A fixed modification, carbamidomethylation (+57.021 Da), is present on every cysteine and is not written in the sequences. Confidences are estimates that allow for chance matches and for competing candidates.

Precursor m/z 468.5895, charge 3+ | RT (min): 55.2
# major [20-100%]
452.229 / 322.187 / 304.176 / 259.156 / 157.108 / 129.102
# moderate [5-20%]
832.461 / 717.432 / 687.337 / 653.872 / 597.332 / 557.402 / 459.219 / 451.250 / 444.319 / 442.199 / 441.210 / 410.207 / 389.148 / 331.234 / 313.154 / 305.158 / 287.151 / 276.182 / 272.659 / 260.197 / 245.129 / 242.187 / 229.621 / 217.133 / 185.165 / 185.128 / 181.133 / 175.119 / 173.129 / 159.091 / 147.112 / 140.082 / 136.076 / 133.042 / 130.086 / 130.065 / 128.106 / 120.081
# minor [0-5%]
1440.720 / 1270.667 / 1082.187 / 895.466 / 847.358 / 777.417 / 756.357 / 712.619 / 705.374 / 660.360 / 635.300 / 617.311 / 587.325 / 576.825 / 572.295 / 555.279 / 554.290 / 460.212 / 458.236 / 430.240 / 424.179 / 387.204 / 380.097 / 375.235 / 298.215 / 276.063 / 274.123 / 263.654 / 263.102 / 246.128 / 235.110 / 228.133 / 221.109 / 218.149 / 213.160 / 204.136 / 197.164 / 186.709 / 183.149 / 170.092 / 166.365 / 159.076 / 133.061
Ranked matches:
1) KDNTIDCIIAIK 99%
Modified residues: only the fixed ones
Formula: C60H106N16O20S
Matched intensity: 27%
Assignments: 129.10 = y1-H2O; 444.32 = y4; 147.11 = y1; 331.23 = y3; 459.22 = b4; 441.21 = b4-H2O; 832.46 = y7; 557.40 = y5; 130.09 = y1-NH3; 133.04 = Imm-C(cam); 242.19 = y2-H2O; 260.20 = y2; 717.43 = y6; 687.34 = b6; 389.15 = internal-IDC; 442.20 = b4-NH3; 847.36 = b7; 221.11 = b4-H2O++; 572.30 = b5; 387.20 = internal-CII; 424.18 = b7++; 555.28 = b5-NH3; 554.29 = b5-H2O

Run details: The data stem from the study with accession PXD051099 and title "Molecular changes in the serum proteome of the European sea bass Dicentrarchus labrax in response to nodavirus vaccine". The analysed material came from Dicentrarchus labrax. Conditions of this sample: material: blood serum. The digest was prepared with trypsin. Measurements were performed with Orbitrap Exploris 480 as the instrument.